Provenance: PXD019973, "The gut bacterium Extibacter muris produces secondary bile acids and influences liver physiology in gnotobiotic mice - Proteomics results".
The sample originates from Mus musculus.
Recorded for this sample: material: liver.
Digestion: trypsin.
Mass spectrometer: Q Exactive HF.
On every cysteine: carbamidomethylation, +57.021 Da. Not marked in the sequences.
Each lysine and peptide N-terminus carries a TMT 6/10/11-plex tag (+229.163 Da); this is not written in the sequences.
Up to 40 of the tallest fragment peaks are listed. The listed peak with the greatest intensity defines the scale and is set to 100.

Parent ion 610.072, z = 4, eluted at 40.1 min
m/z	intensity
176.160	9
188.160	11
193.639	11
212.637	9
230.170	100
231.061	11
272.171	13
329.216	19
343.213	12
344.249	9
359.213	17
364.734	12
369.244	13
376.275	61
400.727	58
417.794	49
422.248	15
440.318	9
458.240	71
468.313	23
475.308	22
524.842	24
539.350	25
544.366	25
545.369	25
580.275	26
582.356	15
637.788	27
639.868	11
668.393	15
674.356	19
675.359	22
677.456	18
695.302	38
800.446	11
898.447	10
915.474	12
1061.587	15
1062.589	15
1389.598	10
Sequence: RVAEDDEDDDVDTKK
Reliability: 0.99
Mods: only the fixed ones; Monoisotopic mass: 2436.2589 Da; Share of listed intensity explained: 70%; Backbone bonds with an ion: 10 of 14; Stretches of unproven order: V2-E4, E7-D8, T13-K14
Ion assignments:
mz,ion
376.275,y1+
417.794,y3++
475.308,y4++
524.842,y5++
582.356,y6++
639.868,y7++
193.639,b1++
343.213,b4++
800.446,b5+
400.727,b5++
915.474,b6+
458.240,b6++
580.275,b8++
637.788,b9++
1389.598,b10+
695.302,b10++
468.313,b2-NH3+
539.350,b3-NH3+
668.393,b4-NH3+
898.447,b6-NH3+
231.061,int DD
230.170,intact tag